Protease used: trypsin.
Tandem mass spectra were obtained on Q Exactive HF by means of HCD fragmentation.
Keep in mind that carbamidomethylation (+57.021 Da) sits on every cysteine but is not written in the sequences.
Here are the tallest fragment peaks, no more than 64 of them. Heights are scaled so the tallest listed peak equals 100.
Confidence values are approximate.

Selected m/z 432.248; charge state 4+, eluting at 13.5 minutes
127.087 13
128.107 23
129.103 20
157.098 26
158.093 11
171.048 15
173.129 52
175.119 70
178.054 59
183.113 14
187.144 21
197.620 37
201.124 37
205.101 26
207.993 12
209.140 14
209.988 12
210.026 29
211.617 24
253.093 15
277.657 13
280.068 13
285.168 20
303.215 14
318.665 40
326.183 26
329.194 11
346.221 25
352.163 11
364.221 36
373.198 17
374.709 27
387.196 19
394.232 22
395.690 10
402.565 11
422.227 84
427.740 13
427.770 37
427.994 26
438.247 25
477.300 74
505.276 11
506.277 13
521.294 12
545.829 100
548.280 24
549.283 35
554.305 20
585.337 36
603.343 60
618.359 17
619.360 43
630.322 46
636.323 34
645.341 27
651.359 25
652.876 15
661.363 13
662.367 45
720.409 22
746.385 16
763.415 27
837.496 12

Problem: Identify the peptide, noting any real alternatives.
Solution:
* RQHVDHVIRPALER (0.99)

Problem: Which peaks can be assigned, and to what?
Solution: 158.093: y1-NH3, 175.119: y1, 211.617: b3++, 253.093: internal-DH, 285.168: b2, 318.665: b5++, 352.163: internal-HVD, 364.221: y9+++, 387.196: b6++, 394.232: a3, 402.565: y10+++, 422.227: b3, 427.740: prec-H2O++++, 427.994: prec-NH3++++, 477.300: y8++, 521.294: b4, 545.829: y9++, 585.337: y5, 603.343: y10++, 636.323: b5, 652.876: y11++, 837.496: y7-NH3

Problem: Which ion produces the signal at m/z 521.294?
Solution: The peak at m/z 521.294 comes from b4, that is, the first 4 residues (RQHV), charge 1+.